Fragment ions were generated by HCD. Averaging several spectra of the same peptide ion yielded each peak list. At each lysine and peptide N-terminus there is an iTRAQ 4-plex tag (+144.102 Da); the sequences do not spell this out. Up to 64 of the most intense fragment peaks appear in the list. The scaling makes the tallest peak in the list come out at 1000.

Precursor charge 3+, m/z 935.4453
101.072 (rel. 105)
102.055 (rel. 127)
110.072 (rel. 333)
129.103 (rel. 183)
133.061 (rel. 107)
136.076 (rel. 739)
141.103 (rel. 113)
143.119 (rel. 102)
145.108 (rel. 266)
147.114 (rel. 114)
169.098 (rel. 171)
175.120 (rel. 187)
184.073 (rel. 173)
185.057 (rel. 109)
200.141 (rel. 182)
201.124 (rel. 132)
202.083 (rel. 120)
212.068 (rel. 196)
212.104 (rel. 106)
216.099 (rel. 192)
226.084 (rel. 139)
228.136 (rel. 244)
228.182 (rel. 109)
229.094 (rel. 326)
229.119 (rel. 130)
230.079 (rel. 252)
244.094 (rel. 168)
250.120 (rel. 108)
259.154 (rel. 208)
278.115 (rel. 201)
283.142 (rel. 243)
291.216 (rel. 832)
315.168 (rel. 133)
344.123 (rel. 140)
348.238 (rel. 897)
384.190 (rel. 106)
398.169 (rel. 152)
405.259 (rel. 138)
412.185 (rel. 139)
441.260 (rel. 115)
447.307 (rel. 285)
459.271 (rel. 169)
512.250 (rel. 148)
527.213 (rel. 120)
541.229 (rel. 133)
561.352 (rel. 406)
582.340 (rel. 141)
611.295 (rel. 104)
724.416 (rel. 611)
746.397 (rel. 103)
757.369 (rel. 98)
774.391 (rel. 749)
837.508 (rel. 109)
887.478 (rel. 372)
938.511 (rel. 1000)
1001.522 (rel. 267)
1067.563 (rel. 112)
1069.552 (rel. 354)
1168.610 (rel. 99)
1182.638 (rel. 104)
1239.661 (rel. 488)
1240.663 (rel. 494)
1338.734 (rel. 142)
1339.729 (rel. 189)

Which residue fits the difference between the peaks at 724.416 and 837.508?
Measured gap 113.092 versus residue mass 113.084: a match to leucine or isoleucine (L/I).

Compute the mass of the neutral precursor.
2803.314 Da, the result of (m/z minus 1.00728) times 3.

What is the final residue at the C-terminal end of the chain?
The residue is lysine (K).

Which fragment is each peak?
102.055 immonium E; 136.076 immonium Y; 145.108 whole tag; 259.154 b1; 291.216 y1; 344.123 int NND; 348.238 y2; 441.260 b3-H2O; 447.307 y3; 459.271 b3; 561.352 y4; 724.416 y5; 746.397 a6; 757.369 b6-NH3; 774.391 b6; 837.508 y6; 887.478 b7; 1001.522 b8; 1067.563 y8; 1168.610 y9

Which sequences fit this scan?
  NLSSNNINYNNDETDDIYNVGK - confident